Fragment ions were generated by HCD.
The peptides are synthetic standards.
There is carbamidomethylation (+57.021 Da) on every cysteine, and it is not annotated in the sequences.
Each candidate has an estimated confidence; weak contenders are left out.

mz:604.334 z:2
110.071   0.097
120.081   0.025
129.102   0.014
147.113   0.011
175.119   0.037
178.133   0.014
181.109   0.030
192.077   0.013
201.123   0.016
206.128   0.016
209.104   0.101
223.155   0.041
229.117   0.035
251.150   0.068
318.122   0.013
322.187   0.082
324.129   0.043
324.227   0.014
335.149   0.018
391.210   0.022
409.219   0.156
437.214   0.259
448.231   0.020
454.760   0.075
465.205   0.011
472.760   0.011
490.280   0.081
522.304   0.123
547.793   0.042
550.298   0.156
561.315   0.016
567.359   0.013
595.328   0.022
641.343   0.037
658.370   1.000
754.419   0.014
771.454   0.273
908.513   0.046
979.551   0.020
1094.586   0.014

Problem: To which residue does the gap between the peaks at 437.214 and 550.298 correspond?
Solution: Spacing 113.084 -> leucine or isoleucine (L/I), residue mass 113.084.

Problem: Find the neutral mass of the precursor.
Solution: The neutral mass is 1206.653 Da, from (m/z − 1.00728) × 2.

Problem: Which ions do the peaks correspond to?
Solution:
- y1, 175.119
- y2, 335.149
- y3, 448.231
- y4, 561.315
- y5, 658.370
- y6, 771.454
- y7, 908.513
- y7++, 454.760
- y8, 979.551
- y8++, 490.280
- y9, 1094.586
- y9++, 547.793
- b2, 229.117
- b4, 437.214
- b5, 550.298
- y2-NH3, 318.122
- y5-NH3, 641.343
- a2, 201.123
- a4, 409.219
- a5, 522.304
- parent-H2O++, 595.328
- internal AH-CO, 181.109
- internal AH, 209.104
- internal HL-CO, 223.155
- internal HL, 251.150
- internal AHL, 322.187
- internal DAH, 324.129
- internal LPL, 324.227
- imm(H), 110.071

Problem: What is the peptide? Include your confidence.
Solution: {"LDAHLPLLCR": 0.99}